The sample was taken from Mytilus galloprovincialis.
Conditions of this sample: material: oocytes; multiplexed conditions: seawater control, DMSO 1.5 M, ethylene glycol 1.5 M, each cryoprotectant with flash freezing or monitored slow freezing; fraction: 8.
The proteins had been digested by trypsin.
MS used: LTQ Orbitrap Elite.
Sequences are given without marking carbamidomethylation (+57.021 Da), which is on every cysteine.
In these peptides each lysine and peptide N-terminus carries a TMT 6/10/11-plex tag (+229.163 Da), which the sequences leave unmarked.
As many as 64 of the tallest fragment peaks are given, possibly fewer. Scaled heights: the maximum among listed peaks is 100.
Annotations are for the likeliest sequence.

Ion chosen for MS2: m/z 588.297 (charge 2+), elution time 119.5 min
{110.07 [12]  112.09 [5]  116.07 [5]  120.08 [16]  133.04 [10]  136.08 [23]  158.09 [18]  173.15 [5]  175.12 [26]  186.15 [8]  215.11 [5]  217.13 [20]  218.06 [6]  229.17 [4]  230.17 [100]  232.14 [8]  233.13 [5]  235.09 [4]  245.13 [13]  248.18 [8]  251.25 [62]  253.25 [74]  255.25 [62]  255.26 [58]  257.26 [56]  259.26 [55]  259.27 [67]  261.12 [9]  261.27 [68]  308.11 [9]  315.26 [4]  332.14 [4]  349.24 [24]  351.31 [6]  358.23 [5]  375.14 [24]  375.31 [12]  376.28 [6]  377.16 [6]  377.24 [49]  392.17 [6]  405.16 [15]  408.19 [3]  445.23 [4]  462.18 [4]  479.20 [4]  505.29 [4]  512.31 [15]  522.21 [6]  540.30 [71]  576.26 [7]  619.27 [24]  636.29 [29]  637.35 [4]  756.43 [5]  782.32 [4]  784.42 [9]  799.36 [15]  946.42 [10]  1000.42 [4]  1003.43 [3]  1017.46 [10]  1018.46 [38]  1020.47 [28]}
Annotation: y1 +R 175.12, y2 +G 232.14, y3 +C 392.17, y5 +PF 636.29, y6 +Y 799.36, b1 +F 377.24, b2 +Y 540.30, b3 +P 637.35, b4 +F 784.42, y1-17 158.09, y2-17 215.11, y3-17 375.14, y4-17 522.21, y5-17 619.27, a1 349.24, a2 512.31, a4 756.43, internal-PFC 405.16, internal-YPF 408.19, internal-PFCG 462.18, immonium R-17 112.09, immonium F 120.08, immonium C(cam) 133.04, immonium Y 136.08, whole tag 230.17
ID: FYPFCGR
Match probability: 99%
Share of listed intensity explained: 40% | Cleavage: one end was not made by the enzyme | Residues the ladder does not order: none